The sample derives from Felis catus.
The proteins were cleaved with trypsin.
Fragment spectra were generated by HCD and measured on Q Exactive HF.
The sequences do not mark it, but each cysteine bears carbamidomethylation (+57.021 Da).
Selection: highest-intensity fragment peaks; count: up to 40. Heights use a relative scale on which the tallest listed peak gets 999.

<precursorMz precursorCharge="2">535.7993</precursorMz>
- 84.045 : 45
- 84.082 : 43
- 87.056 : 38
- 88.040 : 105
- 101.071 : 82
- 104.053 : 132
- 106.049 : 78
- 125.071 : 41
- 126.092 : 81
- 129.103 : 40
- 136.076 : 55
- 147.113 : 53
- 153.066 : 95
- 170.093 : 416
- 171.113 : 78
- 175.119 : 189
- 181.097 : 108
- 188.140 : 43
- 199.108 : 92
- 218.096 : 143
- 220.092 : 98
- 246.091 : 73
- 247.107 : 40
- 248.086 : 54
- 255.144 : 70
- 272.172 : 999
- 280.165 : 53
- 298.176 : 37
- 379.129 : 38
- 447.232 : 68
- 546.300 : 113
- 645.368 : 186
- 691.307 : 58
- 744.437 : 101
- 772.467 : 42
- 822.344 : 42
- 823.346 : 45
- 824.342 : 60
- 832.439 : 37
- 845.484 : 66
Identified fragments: {"y1 +R": 175.119, "y4 +SQG": 447.232, "y5 +V": 546.300, "y6 +V": 645.368, "y7 +V": 744.437, "y8 +T": 845.484, "a2": 101.071, "imm Q-NH3": 84.045}
Best hit: GAPTVVVSQGR
P(correct): 99%
Formula: C45H79N15O15 | Calculated monoisotopic mass: 1069.5880 Da | Mass error: -3.7 ppm | Intensity explained: 20% | Bonds covered: 6 of 10 | Protein match: Dihydropyrimidinase like 4 (DPYSL4, A0ABI7X607) | Protein's organism: Felis catus | Observed mass: 1069.584 Da | Stretches of unproven order: G1-P3, S8-G10